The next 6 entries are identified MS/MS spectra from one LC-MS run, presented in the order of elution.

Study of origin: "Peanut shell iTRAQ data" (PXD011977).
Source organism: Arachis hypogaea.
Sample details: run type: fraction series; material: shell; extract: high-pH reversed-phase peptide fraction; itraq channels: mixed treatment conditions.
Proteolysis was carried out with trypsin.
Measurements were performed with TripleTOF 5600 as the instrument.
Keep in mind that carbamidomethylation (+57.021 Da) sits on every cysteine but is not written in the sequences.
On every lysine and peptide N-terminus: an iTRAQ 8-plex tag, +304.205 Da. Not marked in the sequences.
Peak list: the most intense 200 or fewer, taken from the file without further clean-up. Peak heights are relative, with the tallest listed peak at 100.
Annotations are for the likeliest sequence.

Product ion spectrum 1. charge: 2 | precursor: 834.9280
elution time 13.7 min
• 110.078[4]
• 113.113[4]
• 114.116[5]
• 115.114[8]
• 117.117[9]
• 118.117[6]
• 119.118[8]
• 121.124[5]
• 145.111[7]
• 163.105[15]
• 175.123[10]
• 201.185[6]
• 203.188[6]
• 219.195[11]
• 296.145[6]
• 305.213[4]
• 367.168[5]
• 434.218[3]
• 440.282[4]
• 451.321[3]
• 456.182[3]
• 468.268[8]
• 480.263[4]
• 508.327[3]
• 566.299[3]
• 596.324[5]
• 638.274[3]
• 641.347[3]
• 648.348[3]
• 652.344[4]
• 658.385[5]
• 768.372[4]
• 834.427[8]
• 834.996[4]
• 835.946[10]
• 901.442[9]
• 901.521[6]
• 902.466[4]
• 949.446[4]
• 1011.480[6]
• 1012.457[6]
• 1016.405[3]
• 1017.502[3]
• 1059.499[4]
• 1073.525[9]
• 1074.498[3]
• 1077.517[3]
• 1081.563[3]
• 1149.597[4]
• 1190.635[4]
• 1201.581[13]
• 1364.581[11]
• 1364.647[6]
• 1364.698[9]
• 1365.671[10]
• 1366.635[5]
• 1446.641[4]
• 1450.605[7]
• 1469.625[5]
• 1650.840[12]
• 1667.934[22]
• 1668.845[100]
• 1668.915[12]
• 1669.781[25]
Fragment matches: 113.113 -> reporter ion; 114.116 -> reporter ion; 115.114 -> reporter ion; 117.117 -> reporter ion; 118.117 -> reporter ion; 119.118 -> reporter ion; 440.282 -> a(1); 468.268 -> b(1); 596.324 -> b(2); 641.347 -> y(5)-NH3; 658.385 -> y(5); 768.372 -> b(4); 1011.480 -> b(6); 1073.525 -> y(9); 1201.581 -> y(10); 1365.671 -> b(9)
Putative peptide: YQGDNELQLER, 0.90
Modifications: only the fixed ones | Theoretical neutral mass: 1667.8422 Da | Error: -0.4 ppm | Intensity explained: 21% | Bonds covered: 5 of 10

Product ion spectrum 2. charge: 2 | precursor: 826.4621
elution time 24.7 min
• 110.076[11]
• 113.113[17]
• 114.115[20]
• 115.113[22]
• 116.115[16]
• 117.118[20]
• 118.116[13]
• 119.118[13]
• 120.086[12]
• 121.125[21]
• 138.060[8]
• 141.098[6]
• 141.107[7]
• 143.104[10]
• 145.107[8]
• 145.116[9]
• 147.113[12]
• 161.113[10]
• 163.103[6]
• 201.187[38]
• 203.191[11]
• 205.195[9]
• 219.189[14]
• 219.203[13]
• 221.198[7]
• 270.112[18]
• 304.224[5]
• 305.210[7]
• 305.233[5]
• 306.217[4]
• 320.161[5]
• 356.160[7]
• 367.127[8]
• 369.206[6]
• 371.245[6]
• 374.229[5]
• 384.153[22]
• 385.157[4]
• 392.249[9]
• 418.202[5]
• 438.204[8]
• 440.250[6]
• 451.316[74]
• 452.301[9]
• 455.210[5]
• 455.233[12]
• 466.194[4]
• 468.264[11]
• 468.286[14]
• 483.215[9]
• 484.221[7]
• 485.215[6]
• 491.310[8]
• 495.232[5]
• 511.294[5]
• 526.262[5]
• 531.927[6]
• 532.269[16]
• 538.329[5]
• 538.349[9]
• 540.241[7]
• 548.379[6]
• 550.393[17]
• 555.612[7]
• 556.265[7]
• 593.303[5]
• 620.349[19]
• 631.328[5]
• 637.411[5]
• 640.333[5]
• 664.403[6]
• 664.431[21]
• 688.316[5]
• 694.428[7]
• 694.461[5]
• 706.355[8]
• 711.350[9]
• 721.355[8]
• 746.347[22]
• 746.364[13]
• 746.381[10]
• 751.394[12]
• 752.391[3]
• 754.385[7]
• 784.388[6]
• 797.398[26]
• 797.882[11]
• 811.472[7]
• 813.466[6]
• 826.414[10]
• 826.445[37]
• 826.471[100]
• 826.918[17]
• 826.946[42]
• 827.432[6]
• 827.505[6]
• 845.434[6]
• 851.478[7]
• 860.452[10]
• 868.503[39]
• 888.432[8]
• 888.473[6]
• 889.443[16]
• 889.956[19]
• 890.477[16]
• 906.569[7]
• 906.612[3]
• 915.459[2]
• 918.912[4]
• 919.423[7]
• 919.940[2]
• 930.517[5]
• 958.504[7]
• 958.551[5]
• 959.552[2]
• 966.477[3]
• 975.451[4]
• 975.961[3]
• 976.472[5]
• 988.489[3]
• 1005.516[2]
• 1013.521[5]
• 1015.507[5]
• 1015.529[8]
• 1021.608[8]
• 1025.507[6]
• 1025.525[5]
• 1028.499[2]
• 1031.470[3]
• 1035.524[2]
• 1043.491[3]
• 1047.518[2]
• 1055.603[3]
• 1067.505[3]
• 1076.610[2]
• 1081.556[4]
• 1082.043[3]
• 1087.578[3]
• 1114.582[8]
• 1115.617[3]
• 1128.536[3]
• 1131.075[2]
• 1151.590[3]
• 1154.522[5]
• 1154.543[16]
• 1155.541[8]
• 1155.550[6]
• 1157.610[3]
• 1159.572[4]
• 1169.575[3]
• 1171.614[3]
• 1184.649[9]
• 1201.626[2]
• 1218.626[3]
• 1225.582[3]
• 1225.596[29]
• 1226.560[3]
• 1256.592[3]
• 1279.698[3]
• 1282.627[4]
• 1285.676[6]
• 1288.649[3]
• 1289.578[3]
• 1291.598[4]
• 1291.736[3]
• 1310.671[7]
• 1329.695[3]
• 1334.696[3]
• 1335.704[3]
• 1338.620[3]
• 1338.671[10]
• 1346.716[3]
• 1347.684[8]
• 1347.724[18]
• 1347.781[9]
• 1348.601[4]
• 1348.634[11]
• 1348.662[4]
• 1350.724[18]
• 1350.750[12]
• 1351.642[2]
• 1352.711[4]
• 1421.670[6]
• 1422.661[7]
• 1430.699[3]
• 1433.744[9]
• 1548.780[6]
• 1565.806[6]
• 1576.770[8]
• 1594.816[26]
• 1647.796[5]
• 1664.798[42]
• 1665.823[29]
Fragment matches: 113.113 -> reporter ion; 114.115 -> reporter ion; 115.113 -> reporter ion; 116.115 -> reporter ion; 117.118 -> reporter ion; 118.116 -> reporter ion; 119.118 -> reporter ion; 305.210 -> tag ion; 451.316 -> y(1); 468.264 -> b(1); 538.349 -> y(2); 631.328 -> b(2); 637.411 -> y(3); 694.428 -> y(4); 746.364 -> b(3); 826.471 -> precursor²⁺; 845.434 -> b(4); 906.569 -> y(6); 930.517 -> a(5); 958.504 -> b(5); 1015.529 -> b(6); 1021.608 -> y(7); 1114.582 -> b(7); 1201.626 -> b(8)
Putative peptide: YYDVLGVSK, 0.90
Modifications: only the fixed ones | Theoretical neutral mass: 1650.9442 Da | Error: -20.9 ppm | Intensity explained: 22% | Bonds covered: 8 of 8

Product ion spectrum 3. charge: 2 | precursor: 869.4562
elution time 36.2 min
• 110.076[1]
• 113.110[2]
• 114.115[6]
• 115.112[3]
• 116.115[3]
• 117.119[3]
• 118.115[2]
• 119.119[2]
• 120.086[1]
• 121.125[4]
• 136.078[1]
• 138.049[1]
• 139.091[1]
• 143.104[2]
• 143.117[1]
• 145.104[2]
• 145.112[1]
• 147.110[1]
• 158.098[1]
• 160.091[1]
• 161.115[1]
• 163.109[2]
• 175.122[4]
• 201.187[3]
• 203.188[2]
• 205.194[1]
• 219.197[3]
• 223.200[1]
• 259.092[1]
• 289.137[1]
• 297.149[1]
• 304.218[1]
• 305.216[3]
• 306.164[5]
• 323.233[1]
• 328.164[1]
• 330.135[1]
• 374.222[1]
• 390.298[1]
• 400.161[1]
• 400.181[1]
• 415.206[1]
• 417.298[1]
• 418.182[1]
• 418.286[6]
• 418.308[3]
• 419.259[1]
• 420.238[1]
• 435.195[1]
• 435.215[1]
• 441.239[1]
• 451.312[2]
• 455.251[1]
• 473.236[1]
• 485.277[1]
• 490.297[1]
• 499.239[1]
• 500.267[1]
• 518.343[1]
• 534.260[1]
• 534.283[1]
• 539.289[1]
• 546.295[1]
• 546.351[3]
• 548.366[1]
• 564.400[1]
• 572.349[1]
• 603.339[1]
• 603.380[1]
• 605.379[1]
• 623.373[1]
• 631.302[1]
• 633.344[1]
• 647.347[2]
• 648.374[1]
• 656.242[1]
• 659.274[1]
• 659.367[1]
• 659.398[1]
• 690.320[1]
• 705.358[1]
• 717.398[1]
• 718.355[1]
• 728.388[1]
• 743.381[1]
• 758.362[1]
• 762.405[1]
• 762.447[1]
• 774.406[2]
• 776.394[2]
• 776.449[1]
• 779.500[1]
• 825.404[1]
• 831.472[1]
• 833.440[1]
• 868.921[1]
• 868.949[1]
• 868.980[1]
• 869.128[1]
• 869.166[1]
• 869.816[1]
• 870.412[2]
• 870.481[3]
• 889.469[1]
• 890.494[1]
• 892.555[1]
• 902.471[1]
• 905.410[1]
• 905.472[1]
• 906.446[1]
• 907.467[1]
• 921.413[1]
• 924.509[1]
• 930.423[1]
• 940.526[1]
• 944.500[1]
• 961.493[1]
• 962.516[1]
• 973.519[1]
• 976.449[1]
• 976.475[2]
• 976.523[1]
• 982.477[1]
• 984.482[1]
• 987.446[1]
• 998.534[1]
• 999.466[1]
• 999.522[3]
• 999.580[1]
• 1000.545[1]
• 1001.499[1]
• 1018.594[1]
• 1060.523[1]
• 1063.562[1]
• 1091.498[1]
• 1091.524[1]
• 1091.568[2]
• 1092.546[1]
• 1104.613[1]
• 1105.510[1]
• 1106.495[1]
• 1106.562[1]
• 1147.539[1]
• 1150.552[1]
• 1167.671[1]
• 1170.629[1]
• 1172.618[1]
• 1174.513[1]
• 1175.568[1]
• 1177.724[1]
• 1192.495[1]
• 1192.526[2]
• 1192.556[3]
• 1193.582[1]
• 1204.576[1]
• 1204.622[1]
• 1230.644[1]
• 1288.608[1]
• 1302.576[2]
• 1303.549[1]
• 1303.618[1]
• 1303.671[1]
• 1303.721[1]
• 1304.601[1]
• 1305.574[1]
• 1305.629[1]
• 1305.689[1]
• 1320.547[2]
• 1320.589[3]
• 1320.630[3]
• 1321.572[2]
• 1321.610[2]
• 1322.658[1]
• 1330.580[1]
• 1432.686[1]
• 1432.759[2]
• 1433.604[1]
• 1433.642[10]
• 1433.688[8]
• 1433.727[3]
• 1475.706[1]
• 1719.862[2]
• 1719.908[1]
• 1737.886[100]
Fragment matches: 113.110 -> reporter ion; 114.115 -> reporter ion; 115.112 -> reporter ion; 116.115 -> reporter ion; 117.119 -> reporter ion; 118.115 -> reporter ion; 119.119 -> reporter ion; 175.122 -> y(1); 289.137 -> y(2)-NH3; 305.216 -> tag ion; 306.164 -> y(2); 390.298 -> a(1); 418.182 -> y(3)-NH3; 534.283 -> y(4); 546.351 -> b(2); 647.347 -> y(5); 762.447 -> b(4); 776.394 -> y(6); 944.500 -> b(6)-H2O; 962.516 -> b(6); 976.475 -> y(8); 1063.562 -> a(7); 1091.568 -> b(7); 1105.510 -> y(9); 1192.556 -> y(10); 1204.622 -> b(8); 1302.576 -> y(11)-H2O; 1303.721 -> b(9); 1320.630 -> y(11); 1432.759 -> b(10)
Putative peptide: LQSEAEEIVEMR, 0.90
Modifications: only the fixed ones | Theoretical neutral mass: 1736.8922 Da | Error: +3.3 ppm | Intensity explained: 19% | Bonds covered: 10 of 11

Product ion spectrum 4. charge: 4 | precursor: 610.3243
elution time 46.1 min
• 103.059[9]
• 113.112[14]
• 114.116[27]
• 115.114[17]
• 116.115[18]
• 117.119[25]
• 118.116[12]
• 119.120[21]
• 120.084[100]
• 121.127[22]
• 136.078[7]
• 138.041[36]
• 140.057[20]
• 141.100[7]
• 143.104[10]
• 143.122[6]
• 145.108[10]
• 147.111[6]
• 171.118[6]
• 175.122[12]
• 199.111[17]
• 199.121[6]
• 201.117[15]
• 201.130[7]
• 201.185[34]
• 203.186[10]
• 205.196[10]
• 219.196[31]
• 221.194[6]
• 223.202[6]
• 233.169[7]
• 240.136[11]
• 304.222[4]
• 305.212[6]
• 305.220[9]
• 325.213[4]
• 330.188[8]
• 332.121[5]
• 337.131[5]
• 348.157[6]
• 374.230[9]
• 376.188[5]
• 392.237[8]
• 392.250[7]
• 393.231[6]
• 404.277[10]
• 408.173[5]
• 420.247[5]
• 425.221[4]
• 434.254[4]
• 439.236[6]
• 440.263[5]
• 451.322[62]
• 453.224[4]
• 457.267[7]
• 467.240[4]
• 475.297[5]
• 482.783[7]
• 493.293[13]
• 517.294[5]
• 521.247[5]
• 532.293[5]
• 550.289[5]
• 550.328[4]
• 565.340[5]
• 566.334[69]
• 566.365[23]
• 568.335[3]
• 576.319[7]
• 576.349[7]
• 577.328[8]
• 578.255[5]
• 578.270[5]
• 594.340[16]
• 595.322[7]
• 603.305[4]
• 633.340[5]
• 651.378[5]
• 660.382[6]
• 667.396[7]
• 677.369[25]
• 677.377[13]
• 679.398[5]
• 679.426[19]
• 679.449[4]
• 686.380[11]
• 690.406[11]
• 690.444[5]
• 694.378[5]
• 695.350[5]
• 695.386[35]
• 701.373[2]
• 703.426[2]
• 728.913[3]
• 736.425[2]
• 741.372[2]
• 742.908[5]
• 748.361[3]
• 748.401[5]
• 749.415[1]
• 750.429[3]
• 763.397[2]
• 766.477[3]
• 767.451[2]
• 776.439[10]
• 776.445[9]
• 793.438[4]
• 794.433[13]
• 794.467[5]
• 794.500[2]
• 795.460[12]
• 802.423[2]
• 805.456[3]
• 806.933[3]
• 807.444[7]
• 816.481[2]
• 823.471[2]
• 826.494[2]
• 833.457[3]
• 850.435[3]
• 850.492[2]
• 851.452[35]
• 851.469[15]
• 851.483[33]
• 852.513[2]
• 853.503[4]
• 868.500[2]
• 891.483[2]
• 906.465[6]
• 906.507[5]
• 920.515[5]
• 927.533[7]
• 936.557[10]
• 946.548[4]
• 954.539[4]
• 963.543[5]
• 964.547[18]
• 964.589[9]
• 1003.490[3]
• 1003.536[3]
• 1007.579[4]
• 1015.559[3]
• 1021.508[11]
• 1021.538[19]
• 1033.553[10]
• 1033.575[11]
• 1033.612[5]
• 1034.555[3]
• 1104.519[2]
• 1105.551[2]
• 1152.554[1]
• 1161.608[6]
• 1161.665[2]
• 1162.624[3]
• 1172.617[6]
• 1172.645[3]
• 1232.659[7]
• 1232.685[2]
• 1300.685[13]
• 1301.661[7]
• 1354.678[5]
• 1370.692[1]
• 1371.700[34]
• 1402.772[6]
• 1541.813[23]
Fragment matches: 113.112 -> reporter ion; 114.116 -> reporter ion; 115.114 -> reporter ion; 116.115 -> reporter ion; 117.119 -> reporter ion; 118.116 -> reporter ion; 119.120 -> reporter ion; 136.078 -> immonium Y; 451.322 -> y(1); 565.340 -> b(2); 794.433 -> y(10)²⁺; 807.444 -> y(4)-H2O; 823.471 -> a(5); 833.457 -> b(5)-H2O; 851.452 -> b(5); 920.515 -> y(5)-H2O; 936.557 -> a(6); 946.548 -> b(6)-H2O; 964.547 -> b(6); 1354.678 -> b(9)-NH3; 1371.700 -> b(9)
Putative peptide: YPTANIYFPELCDVK, 0.90
Modifications: only the fixed ones | Theoretical neutral mass: 2437.2813 Da | Error: -5.4 ppm | Intensity explained: 22% | Bonds covered: 5 of 14

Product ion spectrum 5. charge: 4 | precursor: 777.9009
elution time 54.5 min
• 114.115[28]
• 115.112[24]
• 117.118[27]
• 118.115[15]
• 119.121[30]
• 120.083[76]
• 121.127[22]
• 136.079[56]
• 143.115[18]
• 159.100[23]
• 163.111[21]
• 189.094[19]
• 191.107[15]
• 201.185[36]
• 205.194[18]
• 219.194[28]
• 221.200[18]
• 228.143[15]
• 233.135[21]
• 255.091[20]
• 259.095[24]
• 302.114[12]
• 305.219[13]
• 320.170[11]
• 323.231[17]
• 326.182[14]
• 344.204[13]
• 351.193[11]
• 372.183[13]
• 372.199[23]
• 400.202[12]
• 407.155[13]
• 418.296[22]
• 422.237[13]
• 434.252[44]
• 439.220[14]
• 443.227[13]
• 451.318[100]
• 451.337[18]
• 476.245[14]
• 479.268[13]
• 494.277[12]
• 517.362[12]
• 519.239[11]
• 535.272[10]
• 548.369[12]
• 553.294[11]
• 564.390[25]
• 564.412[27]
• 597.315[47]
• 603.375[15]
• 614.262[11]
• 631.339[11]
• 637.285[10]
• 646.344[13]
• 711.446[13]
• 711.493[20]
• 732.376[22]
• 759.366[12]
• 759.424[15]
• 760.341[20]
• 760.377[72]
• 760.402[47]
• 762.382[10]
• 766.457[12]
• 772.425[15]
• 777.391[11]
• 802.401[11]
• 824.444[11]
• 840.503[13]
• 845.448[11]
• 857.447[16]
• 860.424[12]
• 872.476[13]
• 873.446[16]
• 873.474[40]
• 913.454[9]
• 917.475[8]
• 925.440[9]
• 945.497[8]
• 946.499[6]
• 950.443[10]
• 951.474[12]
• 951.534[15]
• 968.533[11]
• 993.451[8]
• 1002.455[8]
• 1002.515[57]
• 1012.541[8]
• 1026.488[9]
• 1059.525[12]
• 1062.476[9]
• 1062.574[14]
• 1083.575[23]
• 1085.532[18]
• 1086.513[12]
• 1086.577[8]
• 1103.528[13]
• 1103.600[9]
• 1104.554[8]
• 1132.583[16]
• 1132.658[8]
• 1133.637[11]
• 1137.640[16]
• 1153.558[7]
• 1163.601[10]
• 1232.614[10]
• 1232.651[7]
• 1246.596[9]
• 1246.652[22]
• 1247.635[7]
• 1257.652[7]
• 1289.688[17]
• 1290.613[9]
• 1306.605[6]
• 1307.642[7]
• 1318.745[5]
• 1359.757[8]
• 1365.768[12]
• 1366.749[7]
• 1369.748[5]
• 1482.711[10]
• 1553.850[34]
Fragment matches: 114.115 -> reporter ion; 115.112 -> reporter ion; 117.118 -> reporter ion; 118.115 -> reporter ion; 119.121 -> reporter ion; 407.155 -> int(YDQ); 434.252 -> b(1); 443.227 -> int(TNVQ); 451.318 -> y(1); 564.412 -> y(2); 597.315 -> b(2); 732.376 -> a(3); 760.377 -> b(3); 840.503 -> y(4); 873.474 -> b(4); 951.534 -> y(5)-NH3; 1002.515 -> b(5); 1083.575 -> y(6); 1085.532 -> b(6)-H2O; 1232.614 -> b(7)-H2O; 1246.652 -> y(7); 1247.635 -> y(18)-H2O²⁺; 1307.642 -> b(8); 1359.757 -> y(8)
Putative peptide: EYYIETFGTNVQIYDQEFLK, 0.99
Modifications: only the fixed ones | Theoretical neutral mass: 3107.5953 Da | Error: -6.7 ppm | Intensity explained: 32% | Bonds covered: 12 of 19

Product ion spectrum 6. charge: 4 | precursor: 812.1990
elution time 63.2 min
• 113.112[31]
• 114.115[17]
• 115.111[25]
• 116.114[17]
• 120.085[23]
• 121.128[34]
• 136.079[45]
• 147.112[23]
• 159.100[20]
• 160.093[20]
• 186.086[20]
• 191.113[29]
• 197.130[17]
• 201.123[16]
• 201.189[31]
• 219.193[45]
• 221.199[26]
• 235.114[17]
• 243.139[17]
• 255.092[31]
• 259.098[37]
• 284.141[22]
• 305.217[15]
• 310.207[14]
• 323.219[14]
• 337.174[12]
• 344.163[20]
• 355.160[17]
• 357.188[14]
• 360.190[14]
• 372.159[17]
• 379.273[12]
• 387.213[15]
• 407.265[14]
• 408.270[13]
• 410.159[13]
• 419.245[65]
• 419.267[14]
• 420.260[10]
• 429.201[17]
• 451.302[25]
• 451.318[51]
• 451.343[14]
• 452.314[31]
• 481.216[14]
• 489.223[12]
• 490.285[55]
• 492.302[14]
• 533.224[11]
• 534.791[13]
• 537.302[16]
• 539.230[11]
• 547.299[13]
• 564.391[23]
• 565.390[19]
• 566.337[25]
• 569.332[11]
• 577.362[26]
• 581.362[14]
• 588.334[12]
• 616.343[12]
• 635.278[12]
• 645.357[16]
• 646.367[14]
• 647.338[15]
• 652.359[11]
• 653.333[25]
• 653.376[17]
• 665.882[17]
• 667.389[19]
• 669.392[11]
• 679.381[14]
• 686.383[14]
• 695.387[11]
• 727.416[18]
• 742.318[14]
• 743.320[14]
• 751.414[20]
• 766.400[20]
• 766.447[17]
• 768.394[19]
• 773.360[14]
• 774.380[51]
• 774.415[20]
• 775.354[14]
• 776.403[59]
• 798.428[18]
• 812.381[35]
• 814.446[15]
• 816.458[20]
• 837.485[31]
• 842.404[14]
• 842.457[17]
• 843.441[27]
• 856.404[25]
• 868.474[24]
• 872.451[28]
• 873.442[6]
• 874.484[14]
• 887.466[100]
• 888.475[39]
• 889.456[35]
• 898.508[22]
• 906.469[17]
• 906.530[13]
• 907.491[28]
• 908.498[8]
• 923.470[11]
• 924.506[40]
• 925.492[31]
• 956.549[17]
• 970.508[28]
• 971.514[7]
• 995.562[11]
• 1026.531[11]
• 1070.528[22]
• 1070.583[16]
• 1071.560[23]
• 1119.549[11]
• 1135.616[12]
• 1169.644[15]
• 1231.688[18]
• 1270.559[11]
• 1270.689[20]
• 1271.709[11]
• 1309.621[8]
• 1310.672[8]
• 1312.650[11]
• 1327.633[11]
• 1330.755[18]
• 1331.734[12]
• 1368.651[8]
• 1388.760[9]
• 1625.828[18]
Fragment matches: 113.112 -> reporter ion; 114.115 -> reporter ion; 115.111 -> reporter ion; 116.114 -> reporter ion; 451.318 -> y(1); 490.285 -> b(2); 727.416 -> y(3); 766.447 -> b(4); 837.485 -> b(5); 842.457 -> y(4); 907.491 -> b(6)-NH3; 908.498 -> b(6)-NH3+i; 924.506 -> b(6); 1070.583 -> y(6); 1169.644 -> y(7); 1231.688 -> b(9); 1270.689 -> y(8); 1310.672 -> y(9)-NH3; 1330.755 -> b(10)
Putative peptide: ANYLASPPLVVAYALAGTVDIDFEK, 0.99
Modifications: only the fixed ones | Theoretical neutral mass: 3244.7845 Da | Error: -5.4 ppm | Intensity explained: 17% | Bonds covered: 12 of 24